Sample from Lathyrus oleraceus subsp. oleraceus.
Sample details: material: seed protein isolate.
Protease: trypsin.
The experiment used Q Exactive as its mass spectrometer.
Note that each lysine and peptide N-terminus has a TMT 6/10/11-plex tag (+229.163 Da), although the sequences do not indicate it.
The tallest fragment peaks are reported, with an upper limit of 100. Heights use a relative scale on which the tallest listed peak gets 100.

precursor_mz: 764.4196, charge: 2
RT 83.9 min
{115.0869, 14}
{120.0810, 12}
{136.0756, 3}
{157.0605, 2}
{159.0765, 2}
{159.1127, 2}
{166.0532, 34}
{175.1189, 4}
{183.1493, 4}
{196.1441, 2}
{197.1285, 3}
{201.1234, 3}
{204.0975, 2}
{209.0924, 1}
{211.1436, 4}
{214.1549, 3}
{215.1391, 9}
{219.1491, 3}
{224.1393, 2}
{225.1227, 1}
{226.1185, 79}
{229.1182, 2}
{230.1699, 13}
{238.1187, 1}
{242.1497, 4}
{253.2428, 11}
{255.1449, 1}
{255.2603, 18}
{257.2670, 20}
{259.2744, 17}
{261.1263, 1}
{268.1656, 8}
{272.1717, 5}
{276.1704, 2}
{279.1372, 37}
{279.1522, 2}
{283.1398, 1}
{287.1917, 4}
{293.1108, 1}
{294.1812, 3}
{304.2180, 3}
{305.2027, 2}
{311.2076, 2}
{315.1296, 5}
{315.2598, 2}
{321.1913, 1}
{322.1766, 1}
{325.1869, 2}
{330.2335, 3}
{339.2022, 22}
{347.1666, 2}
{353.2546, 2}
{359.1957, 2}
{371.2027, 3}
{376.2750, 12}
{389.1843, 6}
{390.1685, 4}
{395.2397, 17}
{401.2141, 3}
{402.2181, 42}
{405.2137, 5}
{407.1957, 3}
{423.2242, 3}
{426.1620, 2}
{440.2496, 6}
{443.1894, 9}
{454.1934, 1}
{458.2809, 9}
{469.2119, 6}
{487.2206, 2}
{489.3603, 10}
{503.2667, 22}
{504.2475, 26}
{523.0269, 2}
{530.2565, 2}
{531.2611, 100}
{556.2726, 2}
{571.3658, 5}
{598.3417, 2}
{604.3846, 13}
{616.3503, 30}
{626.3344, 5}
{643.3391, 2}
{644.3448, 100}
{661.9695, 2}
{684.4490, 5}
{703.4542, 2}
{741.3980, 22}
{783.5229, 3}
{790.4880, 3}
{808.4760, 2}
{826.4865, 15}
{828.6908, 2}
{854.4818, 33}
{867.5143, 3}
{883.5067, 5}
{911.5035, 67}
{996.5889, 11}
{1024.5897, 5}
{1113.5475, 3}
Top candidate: GDELPLGIPQLM[Oxidation] [secure]
Modified residues: oxidation on M12 | Monoisotopic mass: 1526.8217 Da | Precursor error: +1.9 ppm | Bonds covered: 11 of 11 | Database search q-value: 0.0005 | Protein: Oil body-associated protein 1A (KIW84_052913, A0A9D4WRN6) | Species: Pisum sativum | Observed mass: 1526.825 Da | Peptide ends: one end was not made by the enzyme | Order taken from the database: none
Peak labels: y1 at 166.0532; internal-LP-CO at 183.1493; internal-LP at 211.1436; internal-QL-CO at 214.1549; y2-CH4SO at 215.1391; internal-PQ at 226.1185; tag ion at 230.1699; internal-QL at 242.1497; y2-H2O at 261.1263; internal-PLG at 268.1656; y2 at 279.1372; b1 at 287.1917; internal-IPQ at 339.2022; y3-H2O at 389.1843; y3-NH3 at 390.1685; b2 at 402.2181; y3 at 407.1957; y4-CH4SO at 440.2496; y4-NH3 at 487.2206; a3 at 503.2667; y4 at 504.2475; b3 at 531.2611; a4 at 616.3503; b4-H2O at 626.3344; b4 at 644.3448; b5 at 741.3980; a6 at 826.4865; b6 at 854.4818; a7 at 883.5067; b7 at 911.5035; a8 at 996.5889; b8 at 1024.5897